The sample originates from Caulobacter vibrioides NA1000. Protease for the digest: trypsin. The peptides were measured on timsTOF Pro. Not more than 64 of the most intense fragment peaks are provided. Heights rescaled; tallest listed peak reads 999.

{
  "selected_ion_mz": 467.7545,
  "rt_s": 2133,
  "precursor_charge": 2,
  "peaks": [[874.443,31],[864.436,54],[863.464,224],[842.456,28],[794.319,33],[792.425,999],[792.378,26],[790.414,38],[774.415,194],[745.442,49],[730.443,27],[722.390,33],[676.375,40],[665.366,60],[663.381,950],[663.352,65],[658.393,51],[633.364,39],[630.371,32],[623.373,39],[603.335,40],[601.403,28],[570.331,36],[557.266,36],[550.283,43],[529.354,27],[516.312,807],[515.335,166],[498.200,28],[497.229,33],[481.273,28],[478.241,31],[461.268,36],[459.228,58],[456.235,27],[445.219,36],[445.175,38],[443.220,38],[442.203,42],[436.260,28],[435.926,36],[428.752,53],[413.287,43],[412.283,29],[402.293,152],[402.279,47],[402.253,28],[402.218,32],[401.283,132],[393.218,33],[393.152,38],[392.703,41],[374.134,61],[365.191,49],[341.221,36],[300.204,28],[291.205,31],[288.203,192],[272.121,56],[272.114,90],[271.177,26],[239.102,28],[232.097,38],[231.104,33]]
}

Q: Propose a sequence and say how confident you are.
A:
1. AAEFDLIR (99%)

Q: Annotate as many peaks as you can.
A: 792.425: y6, 663.381: y5, 516.312: y4, 863.464: y7, 774.415: y6-H2O, 288.203: y2, 401.283: y3, 272.121: b3, 271.177: y2-NH3

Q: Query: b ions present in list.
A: b3.

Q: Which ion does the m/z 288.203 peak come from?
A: At m/z 288.203 the ion is y2, which denotes the last 2 residues (IR), charge 1+.

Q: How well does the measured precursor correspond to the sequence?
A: The m/z should be 467.7533 in theory, so the error is +2.6 ppm.